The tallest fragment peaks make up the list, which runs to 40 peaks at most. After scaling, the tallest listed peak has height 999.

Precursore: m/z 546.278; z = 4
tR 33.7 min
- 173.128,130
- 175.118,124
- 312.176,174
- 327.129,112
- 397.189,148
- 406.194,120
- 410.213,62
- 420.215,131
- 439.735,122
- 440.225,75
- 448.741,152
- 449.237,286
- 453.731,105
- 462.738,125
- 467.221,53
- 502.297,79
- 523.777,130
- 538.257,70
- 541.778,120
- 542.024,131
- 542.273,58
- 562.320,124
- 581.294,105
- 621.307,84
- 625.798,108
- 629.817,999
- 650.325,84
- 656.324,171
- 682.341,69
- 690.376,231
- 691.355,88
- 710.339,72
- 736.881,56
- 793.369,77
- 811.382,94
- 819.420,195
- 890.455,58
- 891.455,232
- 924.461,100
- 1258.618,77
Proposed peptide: SKGHYHTIPDNLEQLHHR
Probability: 0.99
Modified residues: none | Chemical formula: C95H144N32O28 | Share of listed intensity explained: 79% | Bond coverage: 14 of 17 | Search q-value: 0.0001 | Residues the ladder does not order: S1-K2, G3-H4, Y5-H6
Ion assignments:
- 173.128,130 <unknown>
- 175.118,124 <y1>
- 312.176,174 <y2>
- 327.129,112 <int. PDN>
- 397.189,148 <b7-H2O++>
- 406.194,120 <b7++>
- 410.213,62 <b4>
- 420.215,131 <y10+++>
- 439.735,122 <unknown>
- 440.225,75 <unknown>
- 448.741,152 <unknown>
- 449.237,286 <y3>
- 453.731,105 <b8-H2O++>
- 462.738,125 <b8++>
- 467.221,53 <unknown>
- 502.297,79 <unknown>
- 523.777,130 <y8++>
- 538.257,70 <unknown>
- 541.778,120 <precursor-H2O++++>
- 542.024,131 <precursor-NH3++++>
- 542.273,58 <precursor-NH3++++ isotope>
- 562.320,124 <y4>
- 581.294,105 <y9++>
- 621.307,84 <y10-NH3++>
- 625.798,108 <b11++>
- 629.817,999 <y10++>
- 650.325,84 <unknown>
- 656.324,171 <y16+++>
- 682.341,69 <b12++>
- 690.376,231 <y5>
- 691.355,88 <unknown>
- 710.339,72 <b6>
- 736.881,56 <y12++>
- 793.369,77 <b7-H2O>
- 811.382,94 <b7>
- 819.420,195 <y6>
- 890.455,58 <unknown>
- 891.455,232 <unknown>
- 924.461,100 <b8>
- 1258.618,77 <y10>

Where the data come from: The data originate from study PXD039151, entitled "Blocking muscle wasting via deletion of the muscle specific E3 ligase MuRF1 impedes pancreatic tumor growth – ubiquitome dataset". organism=Mus musculus. Recorded for this sample: material: tibialis anterior muscle (pooled); extract: diGly (K-ε-GG) ubiquitin remnant peptide enrichment. Digestion protease: trypsin. The mass spectrometer used was Orbitrap Fusion Lumos, with HCD as the fragmentation method.